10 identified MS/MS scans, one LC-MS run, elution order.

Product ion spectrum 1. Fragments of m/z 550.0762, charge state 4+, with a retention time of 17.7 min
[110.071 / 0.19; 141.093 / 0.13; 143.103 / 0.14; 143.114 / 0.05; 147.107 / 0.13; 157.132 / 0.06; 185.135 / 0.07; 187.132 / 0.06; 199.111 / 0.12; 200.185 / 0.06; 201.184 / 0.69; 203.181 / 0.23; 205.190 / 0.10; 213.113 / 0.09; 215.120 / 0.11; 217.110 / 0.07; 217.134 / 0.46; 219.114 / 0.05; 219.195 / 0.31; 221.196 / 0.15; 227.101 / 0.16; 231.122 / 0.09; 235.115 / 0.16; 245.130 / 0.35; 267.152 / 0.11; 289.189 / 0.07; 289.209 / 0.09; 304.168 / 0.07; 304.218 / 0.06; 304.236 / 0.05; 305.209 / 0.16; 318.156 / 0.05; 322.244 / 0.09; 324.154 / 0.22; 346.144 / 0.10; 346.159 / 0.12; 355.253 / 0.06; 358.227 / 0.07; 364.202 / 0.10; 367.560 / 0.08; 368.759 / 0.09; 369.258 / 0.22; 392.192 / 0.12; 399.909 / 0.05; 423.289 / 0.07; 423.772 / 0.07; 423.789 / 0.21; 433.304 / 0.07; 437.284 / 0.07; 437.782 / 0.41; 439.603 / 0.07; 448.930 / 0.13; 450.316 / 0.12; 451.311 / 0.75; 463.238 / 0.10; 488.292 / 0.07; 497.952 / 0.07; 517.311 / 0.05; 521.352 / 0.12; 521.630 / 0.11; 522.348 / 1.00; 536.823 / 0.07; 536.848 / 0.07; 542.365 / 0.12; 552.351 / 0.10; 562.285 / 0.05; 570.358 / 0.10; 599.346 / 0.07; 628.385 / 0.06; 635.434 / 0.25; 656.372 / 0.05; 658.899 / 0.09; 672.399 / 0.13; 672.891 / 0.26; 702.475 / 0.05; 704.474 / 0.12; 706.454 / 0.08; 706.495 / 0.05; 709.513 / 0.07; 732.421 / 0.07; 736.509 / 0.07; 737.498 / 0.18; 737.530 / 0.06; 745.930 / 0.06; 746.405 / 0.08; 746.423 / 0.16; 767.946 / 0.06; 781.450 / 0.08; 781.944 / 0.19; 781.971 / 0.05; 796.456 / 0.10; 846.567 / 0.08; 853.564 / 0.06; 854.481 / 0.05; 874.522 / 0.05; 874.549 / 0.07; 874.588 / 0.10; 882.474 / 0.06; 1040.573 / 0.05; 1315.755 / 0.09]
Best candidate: [iTRAQ8plex]-K[iTRAQ8plex]HPEPFFALAK[iTRAQ8plex]
Match probability: 99%
Bonds covered: 9 of 10
Identified fragments: [(522.348, "y2"), (451.311, "y1"), (437.782, "b2^2"), (672.891, "b6^2"), (635.434, "y3"), (369.258, "b1^2"), (324.154, "int PEP"), (110.071, "Imm-H"), (781.944, "b8^2"), (737.498, "b1"), (305.209, "intact tag"), (746.423, "b7^2"), (448.930, "b6^3"), (392.192, "int PFF"), (521.630, "b8^3"), (846.567, "a2"), (367.560, "b4^3"), (874.549, "b2"), (497.952, "b7^3"), (433.304, "y1-18"), (599.346, "b5^2"), (709.513, "a1"), (399.909, "b5^3")]

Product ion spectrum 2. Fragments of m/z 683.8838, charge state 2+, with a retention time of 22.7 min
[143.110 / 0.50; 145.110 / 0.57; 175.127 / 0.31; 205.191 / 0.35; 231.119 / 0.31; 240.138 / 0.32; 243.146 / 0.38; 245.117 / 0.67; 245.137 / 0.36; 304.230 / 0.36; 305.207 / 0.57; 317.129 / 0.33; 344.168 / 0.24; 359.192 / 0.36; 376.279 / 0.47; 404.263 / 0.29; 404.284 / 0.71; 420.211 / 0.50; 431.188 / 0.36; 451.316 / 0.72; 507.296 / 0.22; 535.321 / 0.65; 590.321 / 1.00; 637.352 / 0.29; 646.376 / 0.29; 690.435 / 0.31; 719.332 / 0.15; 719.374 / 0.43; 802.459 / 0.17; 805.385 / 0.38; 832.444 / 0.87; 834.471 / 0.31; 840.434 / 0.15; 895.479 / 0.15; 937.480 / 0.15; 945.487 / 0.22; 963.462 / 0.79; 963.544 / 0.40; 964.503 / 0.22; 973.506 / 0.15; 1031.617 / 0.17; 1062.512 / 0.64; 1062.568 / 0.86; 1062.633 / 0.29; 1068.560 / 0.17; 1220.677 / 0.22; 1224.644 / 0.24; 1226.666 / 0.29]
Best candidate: [iTRAQ8plex]-VMLEGISASR
Match probability: 99%
Bonds covered: 5 of 9
Identified fragments: [(590.321, "y6"), (832.444, "y8"), (404.284, "b1"), (535.321, "b2"), (376.279, "a1"), (719.374, "y7"), (359.192, "int ISAS"), (834.471, "b5"), (945.487, "y9-18")]

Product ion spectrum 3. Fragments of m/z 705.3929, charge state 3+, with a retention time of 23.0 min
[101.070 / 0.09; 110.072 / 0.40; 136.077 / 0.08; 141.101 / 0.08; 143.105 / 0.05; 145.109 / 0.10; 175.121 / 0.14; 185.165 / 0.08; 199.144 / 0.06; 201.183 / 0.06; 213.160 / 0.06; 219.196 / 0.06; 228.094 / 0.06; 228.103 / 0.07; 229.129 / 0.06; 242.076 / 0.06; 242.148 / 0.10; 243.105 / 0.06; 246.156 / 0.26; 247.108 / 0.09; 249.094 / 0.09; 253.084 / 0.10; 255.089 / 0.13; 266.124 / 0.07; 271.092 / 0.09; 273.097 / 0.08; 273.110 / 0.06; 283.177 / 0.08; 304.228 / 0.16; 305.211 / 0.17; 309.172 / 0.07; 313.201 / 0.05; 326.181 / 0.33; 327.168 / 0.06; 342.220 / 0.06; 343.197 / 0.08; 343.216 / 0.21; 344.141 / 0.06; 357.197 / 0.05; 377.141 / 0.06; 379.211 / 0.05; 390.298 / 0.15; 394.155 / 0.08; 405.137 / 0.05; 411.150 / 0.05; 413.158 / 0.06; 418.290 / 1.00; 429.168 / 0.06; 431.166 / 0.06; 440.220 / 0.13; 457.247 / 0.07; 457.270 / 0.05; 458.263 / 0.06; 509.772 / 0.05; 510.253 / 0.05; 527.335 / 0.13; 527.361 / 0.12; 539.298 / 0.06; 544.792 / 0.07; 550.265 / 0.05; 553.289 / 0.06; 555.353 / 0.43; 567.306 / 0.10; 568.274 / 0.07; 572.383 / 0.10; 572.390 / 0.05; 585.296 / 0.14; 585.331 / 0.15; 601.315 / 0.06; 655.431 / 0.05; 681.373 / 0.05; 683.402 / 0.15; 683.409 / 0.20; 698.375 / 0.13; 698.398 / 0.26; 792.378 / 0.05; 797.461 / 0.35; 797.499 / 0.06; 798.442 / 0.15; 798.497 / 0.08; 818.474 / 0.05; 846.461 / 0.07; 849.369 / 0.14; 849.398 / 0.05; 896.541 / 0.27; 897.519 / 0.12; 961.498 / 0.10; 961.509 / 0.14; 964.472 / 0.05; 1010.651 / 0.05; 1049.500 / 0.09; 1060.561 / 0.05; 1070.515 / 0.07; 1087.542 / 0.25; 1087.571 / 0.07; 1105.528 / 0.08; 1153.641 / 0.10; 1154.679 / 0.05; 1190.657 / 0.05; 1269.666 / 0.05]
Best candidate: [iTRAQ8plex]-LHQYDGSIVVIQNPAR
Match probability: 99%
Bonds covered: 13 of 15
Identified fragments: [(418.290, "b1"), (555.353, "b2"), (110.072, "Imm-H"), (797.461, "y7"), (326.181, "y3-17"), (896.541, "y8"), (698.398, "y6"), (246.156, "y2"), (1087.542, "b7-18"), (683.409, "b3"), (305.211, "intact tag"), (390.298, "a1"), (175.121, "y1"), (961.509, "b5"), (440.220, "y4-17"), (527.361, "a2"), (242.148, "int IQ"), (101.070, "Imm-Q"), (136.077, "Imm-Y"), (185.165, "int IV-28"), (568.274, "y5-17"), (846.461, "b4"), (266.124, "int HQ"), (457.247, "y4"), (213.160, "int IV"), (601.315, "b8-17^2"), (553.289, "b7^2"), (199.144, "int VV"), (229.129, "y4^2"), (509.772, "b6^2"), (655.431, "a3"), (681.373, "y6-17")]

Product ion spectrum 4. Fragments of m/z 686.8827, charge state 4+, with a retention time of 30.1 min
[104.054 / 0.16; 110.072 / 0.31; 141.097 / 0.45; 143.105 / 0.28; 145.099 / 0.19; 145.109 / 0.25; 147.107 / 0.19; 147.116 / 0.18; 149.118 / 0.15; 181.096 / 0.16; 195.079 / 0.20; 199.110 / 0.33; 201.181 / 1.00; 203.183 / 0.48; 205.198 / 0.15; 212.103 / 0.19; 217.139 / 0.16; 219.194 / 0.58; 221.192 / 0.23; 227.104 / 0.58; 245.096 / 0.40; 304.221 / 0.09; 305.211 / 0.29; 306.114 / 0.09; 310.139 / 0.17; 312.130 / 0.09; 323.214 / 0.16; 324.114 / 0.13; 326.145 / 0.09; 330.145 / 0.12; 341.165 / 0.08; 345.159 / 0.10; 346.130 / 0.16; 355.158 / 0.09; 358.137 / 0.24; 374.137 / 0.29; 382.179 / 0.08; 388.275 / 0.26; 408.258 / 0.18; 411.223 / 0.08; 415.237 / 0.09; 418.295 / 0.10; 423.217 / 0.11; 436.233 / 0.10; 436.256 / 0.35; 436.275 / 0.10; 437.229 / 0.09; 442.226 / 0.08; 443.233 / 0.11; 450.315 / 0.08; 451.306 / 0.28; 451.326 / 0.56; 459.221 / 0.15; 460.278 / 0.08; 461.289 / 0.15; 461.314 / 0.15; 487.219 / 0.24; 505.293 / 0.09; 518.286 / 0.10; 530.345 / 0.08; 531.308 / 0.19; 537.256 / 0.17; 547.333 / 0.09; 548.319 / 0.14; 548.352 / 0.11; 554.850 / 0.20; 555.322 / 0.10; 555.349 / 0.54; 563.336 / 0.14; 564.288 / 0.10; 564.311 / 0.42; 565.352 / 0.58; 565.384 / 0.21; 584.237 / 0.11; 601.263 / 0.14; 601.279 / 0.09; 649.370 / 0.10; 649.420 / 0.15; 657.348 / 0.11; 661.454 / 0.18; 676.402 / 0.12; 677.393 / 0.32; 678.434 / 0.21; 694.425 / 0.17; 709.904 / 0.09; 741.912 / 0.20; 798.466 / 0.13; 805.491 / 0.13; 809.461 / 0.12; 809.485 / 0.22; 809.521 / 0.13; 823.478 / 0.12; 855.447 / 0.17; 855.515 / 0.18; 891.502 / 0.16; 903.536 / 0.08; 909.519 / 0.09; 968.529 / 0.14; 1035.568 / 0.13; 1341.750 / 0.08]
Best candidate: [iTRAQ8plex]-MQLK[iTRAQ8plex]PM[Oxidation]EINPEMLNK[iTRAQ8plex]
Match probability: 99%
Bonds covered: 11 of 14
Identified fragments: [(565.352, "y2"), (451.326, "y1"), (555.349, "b4^2"), (564.311, "b2"), (436.256, "b1"), (677.393, "b3"), (305.211, "intact tag"), (374.137, "int PM[Oxidation]E"), (487.219, "int PM[Oxidation]EI"), (809.485, "y4"), (678.434, "y3"), (741.912, "b7^2"), (408.258, "a1"), (104.054, "Imm-M"), (968.529, "b11^2"), (601.263, "int PM[Oxidation]EIN"), (798.466, "b8^2"), (1035.568, "y6"), (518.286, "y6^2")]

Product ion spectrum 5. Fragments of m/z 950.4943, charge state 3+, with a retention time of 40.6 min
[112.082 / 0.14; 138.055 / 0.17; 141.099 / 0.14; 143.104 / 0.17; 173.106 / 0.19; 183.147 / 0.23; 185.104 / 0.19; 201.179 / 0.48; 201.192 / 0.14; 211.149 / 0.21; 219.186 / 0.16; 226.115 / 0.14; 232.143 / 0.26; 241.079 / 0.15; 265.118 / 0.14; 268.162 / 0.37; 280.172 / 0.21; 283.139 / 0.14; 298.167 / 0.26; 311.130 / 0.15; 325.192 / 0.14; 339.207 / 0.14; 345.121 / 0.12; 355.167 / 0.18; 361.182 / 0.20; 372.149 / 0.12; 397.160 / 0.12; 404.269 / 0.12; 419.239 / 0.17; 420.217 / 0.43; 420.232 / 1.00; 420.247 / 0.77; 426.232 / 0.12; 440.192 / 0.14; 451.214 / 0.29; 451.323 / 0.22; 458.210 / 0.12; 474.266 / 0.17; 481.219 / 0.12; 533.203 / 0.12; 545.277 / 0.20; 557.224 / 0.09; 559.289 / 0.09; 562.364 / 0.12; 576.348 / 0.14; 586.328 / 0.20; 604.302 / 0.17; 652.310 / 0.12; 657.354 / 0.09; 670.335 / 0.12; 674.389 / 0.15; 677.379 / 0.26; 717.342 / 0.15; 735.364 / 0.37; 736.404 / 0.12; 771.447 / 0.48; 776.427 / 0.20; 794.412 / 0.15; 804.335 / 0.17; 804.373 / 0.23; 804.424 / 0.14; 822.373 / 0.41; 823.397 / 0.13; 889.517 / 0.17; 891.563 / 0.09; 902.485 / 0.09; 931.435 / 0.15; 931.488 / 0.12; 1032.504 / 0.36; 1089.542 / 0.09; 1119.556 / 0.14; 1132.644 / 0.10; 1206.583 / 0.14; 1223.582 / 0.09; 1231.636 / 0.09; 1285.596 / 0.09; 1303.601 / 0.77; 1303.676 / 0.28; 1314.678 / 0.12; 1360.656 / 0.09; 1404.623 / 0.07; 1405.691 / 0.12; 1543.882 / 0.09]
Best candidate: [iTRAQ8plex]-DPSMSPLGAATLTPSSTC[Carbamidomethyl]PSLIEGR
Match probability: 99%
Bonds covered: 13 of 24
Identified fragments: [(420.247, "b1"), (771.447, "y7"), (735.364, "b4"), (1032.504, "y9"), (232.143, "y2"), (804.373, "b5-18"), (361.182, "y3"), (474.266, "y4"), (674.389, "y6"), (717.342, "b4-18"), (1206.583, "y11"), (1119.556, "y10"), (652.310, "y12^2"), (458.210, "int C[Carbamidomethyl]PSL"), (345.121, "int C[Carbamidomethyl]PS"), (1314.678, "b11-18"), (533.203, "int PSSTC[Carbamidomethyl]"), (657.354, "y6-17"), (1231.636, "b10"), (1089.542, "b8"), (1285.596, "y12-18")]

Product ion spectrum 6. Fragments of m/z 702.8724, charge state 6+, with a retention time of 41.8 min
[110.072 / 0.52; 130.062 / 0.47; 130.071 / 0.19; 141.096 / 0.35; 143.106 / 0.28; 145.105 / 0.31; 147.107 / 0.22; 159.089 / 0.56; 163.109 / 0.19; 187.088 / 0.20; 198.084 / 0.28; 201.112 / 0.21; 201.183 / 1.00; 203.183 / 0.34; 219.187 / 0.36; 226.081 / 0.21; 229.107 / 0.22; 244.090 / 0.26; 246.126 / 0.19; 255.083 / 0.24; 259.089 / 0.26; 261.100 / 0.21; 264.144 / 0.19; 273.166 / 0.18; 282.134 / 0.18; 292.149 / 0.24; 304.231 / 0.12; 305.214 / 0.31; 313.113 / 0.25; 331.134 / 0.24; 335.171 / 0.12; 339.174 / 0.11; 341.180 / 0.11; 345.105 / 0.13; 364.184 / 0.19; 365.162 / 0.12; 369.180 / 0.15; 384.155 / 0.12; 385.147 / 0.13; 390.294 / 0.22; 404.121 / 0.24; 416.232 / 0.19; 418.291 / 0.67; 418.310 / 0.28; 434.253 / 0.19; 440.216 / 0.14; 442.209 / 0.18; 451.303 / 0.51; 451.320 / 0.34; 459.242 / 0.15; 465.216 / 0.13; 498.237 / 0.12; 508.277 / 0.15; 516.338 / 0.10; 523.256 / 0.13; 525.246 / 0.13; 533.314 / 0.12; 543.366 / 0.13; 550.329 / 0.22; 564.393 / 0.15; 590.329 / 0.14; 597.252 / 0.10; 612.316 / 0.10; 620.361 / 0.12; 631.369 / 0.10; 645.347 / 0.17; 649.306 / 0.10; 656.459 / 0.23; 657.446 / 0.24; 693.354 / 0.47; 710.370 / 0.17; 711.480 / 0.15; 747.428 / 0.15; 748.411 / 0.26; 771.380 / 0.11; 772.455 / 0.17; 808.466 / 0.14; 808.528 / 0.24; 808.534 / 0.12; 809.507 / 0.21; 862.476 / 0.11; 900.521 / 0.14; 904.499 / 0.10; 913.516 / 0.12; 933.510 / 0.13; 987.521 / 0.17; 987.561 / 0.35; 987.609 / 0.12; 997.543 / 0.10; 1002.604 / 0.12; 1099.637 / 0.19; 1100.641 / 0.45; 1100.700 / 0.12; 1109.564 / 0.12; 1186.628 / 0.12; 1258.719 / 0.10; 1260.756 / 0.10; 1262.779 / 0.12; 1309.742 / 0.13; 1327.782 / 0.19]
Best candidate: [iTRAQ8plex]-LC[Carbamidomethyl]DK[iTRAQ8plex]TTPTGWTLDQC[Carbamidomethyl]IQTGVDNPGHPFIK[iTRAQ8plex]
Match probability: 90%
Bonds covered: 8 of 28
Identified fragments: [(418.291, "b1"), (110.072, "Imm-H"), (693.354, "b3"), (451.320, "y1"), (305.214, "intact tag"), (808.528, "y4"), (390.294, "a1"), (550.329, "y7^2"), (1099.637, "y7"), (711.480, "y3"), (564.393, "y2"), (1309.742, "b6-18"), (1002.604, "y6")]

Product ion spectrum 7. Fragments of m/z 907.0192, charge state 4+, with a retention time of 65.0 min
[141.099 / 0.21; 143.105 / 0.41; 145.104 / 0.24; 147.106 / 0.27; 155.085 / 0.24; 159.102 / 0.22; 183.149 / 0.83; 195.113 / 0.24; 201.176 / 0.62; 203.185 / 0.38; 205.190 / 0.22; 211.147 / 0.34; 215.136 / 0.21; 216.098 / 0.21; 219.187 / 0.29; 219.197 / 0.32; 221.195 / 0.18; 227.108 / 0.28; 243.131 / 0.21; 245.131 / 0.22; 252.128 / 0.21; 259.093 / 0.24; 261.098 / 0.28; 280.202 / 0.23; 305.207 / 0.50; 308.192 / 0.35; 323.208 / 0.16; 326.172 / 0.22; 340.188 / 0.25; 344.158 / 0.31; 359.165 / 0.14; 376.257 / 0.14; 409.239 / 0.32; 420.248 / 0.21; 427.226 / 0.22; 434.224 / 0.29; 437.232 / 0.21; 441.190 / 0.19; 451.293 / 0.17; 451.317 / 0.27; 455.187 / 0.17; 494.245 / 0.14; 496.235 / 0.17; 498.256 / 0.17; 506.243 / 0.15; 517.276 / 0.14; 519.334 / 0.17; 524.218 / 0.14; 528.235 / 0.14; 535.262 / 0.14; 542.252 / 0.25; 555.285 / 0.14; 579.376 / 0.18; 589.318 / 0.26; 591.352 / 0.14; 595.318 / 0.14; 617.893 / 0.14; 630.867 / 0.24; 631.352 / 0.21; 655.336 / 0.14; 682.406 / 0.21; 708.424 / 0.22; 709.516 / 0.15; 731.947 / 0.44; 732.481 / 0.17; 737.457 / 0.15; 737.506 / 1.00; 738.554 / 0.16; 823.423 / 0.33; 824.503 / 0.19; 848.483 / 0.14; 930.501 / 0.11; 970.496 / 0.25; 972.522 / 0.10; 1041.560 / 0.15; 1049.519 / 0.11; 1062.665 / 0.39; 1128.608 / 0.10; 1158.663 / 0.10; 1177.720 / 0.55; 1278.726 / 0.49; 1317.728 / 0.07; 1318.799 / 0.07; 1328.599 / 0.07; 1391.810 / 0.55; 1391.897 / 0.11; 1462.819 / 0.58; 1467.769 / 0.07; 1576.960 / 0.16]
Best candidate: [iTRAQ8plex]-K[iTRAQ8plex]PLDDTLALAPLFGPPLESAFDEQK[iTRAQ8plex]
Match probability: 99%
Bonds covered: 12 of 24
Identified fragments: [(737.506, "b1"), (1177.720, "b5"), (1391.810, "b7"), (1278.726, "b6"), (731.947, "b8^2"), (1062.665, "b4"), (451.317, "y1"), (340.188, "int PLE"), (970.496, "y5"), (630.867, "b6-18^2"), (326.172, "int PLD"), (708.424, "y3"), (579.376, "y2"), (498.256, "int PLESA"), (709.516, "a1"), (1041.560, "y6"), (1467.769, "y10")]

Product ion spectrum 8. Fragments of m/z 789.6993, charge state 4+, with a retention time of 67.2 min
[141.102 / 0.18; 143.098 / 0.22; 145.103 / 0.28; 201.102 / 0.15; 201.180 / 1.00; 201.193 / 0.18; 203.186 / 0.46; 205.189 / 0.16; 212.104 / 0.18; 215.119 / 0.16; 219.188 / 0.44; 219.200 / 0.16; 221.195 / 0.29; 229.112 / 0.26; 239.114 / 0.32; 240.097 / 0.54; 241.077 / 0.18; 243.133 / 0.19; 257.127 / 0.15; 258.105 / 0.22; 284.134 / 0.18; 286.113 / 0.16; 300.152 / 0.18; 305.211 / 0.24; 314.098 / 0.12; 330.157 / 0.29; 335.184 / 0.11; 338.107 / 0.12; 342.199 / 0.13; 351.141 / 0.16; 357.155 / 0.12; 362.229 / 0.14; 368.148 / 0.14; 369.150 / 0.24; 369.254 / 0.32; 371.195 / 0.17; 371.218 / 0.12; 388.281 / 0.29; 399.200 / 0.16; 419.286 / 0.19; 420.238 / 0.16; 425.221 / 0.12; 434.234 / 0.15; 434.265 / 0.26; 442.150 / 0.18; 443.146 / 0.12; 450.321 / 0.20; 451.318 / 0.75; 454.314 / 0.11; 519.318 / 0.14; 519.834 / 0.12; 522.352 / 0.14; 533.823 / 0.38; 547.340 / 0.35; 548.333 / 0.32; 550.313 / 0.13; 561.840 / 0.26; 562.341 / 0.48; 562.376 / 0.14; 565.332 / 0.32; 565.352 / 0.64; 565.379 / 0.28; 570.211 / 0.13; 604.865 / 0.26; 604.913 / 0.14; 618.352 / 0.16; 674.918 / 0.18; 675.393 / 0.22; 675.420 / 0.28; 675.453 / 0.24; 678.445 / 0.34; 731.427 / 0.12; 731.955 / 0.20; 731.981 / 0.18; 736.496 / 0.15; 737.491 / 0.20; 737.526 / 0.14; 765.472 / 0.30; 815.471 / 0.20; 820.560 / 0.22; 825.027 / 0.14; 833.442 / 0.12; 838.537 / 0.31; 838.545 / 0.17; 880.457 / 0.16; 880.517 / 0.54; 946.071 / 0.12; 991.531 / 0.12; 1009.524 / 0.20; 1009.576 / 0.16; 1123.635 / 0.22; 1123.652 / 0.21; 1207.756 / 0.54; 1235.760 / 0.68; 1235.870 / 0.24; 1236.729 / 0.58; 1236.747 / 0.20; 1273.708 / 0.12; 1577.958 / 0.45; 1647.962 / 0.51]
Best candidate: [iTRAQ8plex]-K[iTRAQ8plex]TPMGIILDALEQQEDSINK[iTRAQ8plex]
Match probability: 99%
Bonds covered: 15 of 19
Identified fragments: [(451.318, "y1"), (565.352, "y2"), (880.517, "y5"), (562.341, "b5^2"), (1577.958, "b9"), (533.823, "b4^2"), (678.445, "y3"), (369.254, "b1^2"), (548.333, "y2-17"), (765.472, "y4"), (675.420, "b7^2"), (305.211, "intact tag"), (820.560, "b2-18"), (1123.652, "b5"), (1236.747, "b6"), (731.955, "b8^2"), (1009.524, "y6"), (300.152, "int LDA"), (838.545, "b2"), (399.200, "int PMGI"), (737.526, "b1"), (342.199, "int ILD"), (946.071, "b12^2"), (991.531, "y6-18")]

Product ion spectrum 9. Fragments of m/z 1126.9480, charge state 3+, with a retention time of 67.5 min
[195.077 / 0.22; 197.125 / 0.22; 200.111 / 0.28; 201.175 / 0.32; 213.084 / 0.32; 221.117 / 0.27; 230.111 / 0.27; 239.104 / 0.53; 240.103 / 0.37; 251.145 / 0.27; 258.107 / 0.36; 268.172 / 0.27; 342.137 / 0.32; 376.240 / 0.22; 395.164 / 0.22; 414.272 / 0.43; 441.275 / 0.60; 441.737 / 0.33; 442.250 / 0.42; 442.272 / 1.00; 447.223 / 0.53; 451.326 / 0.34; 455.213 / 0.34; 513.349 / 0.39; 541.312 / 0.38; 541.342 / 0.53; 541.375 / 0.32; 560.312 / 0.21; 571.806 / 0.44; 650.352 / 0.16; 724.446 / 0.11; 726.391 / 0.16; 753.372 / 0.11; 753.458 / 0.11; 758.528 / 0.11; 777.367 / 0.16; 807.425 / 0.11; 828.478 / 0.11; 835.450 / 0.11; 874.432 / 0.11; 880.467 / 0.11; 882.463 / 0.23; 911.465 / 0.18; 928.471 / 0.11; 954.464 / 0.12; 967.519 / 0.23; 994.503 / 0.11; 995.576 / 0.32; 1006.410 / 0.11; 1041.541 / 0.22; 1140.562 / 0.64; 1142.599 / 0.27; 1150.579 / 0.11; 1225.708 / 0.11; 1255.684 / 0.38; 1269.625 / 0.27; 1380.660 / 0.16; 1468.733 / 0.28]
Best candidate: [iTRAQ8plex]-HVPDEIFLLTAEQIAQEVSEQHLSQGR
Match probability: 90%
Bonds covered: 12 of 26
Identified fragments: [(442.272, "b1"), (1140.562, "y10"), (447.223, "y4"), (541.342, "b2"), (571.806, "b7^2"), (414.272, "a1"), (513.349, "a2"), (1255.684, "b8"), (258.107, "int EQ"), (455.213, "int PDEI"), (441.737, "b5^2"), (213.084, "int PD"), (1468.733, "y13"), (1142.599, "b7"), (1269.625, "y11"), (230.111, "int EQ-28"), (882.463, "b5"), (197.125, "int VP"), (395.164, "int EQH"), (560.312, "y5"), (1380.660, "y12-17"), (954.464, "y8"), (807.425, "y7-18"), (835.450, "b12^2")]

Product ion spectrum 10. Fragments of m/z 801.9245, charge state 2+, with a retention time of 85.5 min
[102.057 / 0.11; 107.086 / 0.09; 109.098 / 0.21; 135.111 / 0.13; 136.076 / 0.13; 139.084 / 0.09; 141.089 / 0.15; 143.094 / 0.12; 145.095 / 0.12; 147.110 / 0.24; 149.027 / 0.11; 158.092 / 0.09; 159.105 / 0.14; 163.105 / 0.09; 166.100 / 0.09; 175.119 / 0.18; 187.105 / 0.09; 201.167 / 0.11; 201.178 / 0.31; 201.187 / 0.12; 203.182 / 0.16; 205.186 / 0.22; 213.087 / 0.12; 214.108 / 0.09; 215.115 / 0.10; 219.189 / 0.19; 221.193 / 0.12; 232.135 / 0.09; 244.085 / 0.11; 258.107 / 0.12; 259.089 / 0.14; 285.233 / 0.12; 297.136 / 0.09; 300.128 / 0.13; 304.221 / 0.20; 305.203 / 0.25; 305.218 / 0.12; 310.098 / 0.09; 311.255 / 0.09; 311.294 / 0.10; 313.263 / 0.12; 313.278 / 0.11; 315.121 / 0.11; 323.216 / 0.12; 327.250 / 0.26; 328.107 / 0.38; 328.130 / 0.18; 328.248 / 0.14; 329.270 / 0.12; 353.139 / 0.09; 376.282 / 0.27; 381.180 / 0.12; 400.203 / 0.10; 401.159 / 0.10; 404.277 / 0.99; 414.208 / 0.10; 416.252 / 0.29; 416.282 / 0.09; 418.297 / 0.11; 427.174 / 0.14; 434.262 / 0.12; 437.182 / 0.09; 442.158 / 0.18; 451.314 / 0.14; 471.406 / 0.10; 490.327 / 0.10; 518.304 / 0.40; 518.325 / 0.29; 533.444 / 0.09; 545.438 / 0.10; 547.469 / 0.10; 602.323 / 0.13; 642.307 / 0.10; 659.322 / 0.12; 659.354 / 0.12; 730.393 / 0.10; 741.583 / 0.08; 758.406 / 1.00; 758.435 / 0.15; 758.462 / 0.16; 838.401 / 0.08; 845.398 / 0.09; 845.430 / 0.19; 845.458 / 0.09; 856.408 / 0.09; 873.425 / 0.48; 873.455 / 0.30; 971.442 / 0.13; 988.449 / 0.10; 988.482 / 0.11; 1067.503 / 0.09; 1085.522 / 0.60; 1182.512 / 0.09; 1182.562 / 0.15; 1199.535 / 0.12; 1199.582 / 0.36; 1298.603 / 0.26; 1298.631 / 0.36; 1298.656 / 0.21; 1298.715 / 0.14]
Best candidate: [iTRAQ8plex]-VNPDDVGGEALGR
Match probability: 99%
Bonds covered: 8 of 12
Identified fragments: [(758.406, "y8"), (404.277, "b1"), (1085.522, "y11"), (1199.582, "y12"), (873.455, "y9"), (518.325, "b2"), (376.282, "a1"), (845.430, "b5"), (175.119, "y1"), (442.158, "int NPDD"), (1182.562, "y12-17"), (602.323, "y6"), (971.442, "y10-17"), (258.107, "int GEA"), (659.354, "y7"), (988.482, "y10"), (215.115, "y2-17"), (490.327, "a2"), (730.393, "b4"), (1067.503, "y11-18"), (158.092, "y1-17"), (856.408, "y9-17")]

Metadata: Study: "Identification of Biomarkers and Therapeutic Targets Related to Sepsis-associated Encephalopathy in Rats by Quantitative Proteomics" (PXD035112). Organism of origin: Rattus norvegicus. The study looks for brain proteins altered in sepsis-associated encephalopathy in a rat model. Rats got cecal ligation and puncture (CLP) or sham surgery, whole brains were taken 24 h later, and pooled brain lysates from both groups were compared by isobaric-labelled quantitative proteomics. Experimental condition: strain: Sprague-Dawley; material: whole brain tissue; time: 24 h after surgery; mixed groups: cecal ligation and puncture sepsis and sham surgery. For digestion, trypsin was used. Source instrument: TripleTOF 5600.